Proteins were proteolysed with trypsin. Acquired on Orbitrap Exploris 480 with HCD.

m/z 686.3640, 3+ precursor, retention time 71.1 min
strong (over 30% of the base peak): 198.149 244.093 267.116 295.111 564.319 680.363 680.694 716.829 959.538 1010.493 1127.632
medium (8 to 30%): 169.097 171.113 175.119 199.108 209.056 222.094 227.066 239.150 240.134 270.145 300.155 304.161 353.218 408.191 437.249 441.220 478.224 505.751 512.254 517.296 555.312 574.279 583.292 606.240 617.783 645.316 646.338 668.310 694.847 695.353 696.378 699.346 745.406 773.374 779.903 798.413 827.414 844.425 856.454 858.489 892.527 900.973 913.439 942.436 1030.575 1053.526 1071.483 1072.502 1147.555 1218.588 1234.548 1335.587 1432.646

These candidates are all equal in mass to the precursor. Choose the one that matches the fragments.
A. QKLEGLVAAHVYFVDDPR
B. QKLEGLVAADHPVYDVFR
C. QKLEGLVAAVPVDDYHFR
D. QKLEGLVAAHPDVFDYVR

Answer: D
Tally of matched b and y ions: 11 for A, 11 for B, 9 for C and 15 for D.

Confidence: 99%
Fragment matches:
* 171.113 = int(GL)
* 175.119 = y1
* 239.150 = b2-H2O
* 240.134 = b2-NH3
* 270.145 = b5-NH3(2+)
* 300.155 = int(LEG)
* 353.218 = b3-NH3
* 437.249 = y3
* 505.751 = y8(2+)
* 564.319 = b11-NH3(2+)
* 574.279 = y9(2+)
* 645.316 = y11(2+)
* 680.363 = prec-H2O(3+)
* 680.694 = prec-NH3(3+)
* 694.847 = y12(2+)
* 695.353 = y12(2+) isotope
* 699.346 = y5
* 779.903 = y14(2+)
* 798.413 = y6
* 844.425 = y15(2+)
* 892.527 = b9-H2O
* 900.973 = y16(2+)
* 913.439 = y7
* 1010.493 = y8
* 1030.575 = b10-NH3
* 1147.555 = y9
* 1218.588 = y10